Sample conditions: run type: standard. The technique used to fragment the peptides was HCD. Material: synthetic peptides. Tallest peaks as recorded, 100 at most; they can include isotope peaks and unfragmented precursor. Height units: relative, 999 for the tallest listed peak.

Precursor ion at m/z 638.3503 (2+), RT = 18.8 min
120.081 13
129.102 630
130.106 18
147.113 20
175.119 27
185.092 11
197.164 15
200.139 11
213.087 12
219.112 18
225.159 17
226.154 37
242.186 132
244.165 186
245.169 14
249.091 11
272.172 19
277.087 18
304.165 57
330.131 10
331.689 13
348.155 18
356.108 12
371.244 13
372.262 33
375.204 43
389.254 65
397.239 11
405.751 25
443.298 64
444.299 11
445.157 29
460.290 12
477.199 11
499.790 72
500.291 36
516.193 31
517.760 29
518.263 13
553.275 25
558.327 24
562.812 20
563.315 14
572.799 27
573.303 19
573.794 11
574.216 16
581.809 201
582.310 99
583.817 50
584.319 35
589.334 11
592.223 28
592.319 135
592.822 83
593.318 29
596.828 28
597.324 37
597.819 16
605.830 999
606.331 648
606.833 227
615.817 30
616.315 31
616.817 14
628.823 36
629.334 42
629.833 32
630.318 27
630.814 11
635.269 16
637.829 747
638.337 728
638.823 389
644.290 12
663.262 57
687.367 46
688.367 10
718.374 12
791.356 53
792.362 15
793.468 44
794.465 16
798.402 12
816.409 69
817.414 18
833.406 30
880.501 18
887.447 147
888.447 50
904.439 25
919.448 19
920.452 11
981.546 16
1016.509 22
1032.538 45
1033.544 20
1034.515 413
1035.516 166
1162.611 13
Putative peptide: IKFAEEDAKPK
Estimated probability: 0.99
Modified residues: none
Matched intensity: 35%
Bond coverage: 10 of 10
Measured neutral mass: 1274.686 Da
Order not fixed by the main ion series: none
Peak identities:
120.081 Imm-F
129.102 y(1)-H2O
130.106 y(1)-H2O+i
147.113 y(1)
225.159 b(2)-NH3
226.154 y(2)-H2O
242.186 b(2)
244.165 y(2)
245.169 y(2)+i
330.131 int. AEE
348.155 int. FAE
371.244 b(3)-H2O
372.262 y(3)
389.254 b(3)
443.298 y(4)
444.299 y(4)+i
445.157 int. AEED
460.290 b(4)
477.199 int. FAEE
517.760 y(9)(2+)
518.263 y(9)(2+)+i
558.327 y(5)
572.799 y(10)-H2O(2+)
573.303 y(10)-H2O(2+)+i
581.809 y(10)(2+)
582.310 y(10)(2+)+i
589.334 b(5)
687.367 y(6)
688.367 y(6)+i
718.374 b(6)
798.402 y(7)-H2O
816.409 y(7)
817.414 y(7)+i
833.406 b(7)
887.447 y(8)
888.447 y(8)+i
904.439 b(8)
1016.509 y(9)-H2O
1032.538 b(9)
1033.544 b(9)+i
1034.515 y(9)
1035.516 y(9)+i
1162.611 y(10)